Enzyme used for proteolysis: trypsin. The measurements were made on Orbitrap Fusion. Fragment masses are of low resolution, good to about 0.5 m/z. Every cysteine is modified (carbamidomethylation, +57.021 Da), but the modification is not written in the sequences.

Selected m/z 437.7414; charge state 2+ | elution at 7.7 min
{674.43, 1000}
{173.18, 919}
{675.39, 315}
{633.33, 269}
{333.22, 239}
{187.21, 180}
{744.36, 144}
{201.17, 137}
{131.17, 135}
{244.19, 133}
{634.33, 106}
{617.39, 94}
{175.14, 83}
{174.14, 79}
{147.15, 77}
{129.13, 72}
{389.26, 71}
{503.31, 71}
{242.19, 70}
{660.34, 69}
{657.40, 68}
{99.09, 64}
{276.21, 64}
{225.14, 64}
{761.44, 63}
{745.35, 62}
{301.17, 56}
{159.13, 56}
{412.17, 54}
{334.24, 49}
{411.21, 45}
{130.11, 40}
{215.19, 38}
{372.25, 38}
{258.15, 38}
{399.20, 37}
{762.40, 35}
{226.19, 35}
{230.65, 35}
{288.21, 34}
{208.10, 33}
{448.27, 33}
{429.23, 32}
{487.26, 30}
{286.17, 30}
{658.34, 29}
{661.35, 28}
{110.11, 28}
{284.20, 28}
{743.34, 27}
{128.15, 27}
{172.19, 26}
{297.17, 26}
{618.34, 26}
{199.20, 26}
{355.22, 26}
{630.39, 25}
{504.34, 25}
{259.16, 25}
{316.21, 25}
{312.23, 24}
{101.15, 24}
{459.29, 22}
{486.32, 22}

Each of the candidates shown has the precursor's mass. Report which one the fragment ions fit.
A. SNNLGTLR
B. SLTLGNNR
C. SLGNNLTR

Answer: C
Number of matched b and y ions: 6 for A, 4 for B and 10 for C.

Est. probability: 98%
Fragment ions: 173.18 [a2], 175.14 [y1], 201.17 [b2], 258.15 [b3], 276.21 [y2], 355.22 [b4-NH3], 389.26 [y3], 503.31 [y4], 504.34 [y4 isotope], 617.39 [y5], 618.34 [y5 isotope], 657.40 [y6-NH3], 658.34 [y6-NH3 isotope], 674.43 [y6], 675.39 [y6 isotope]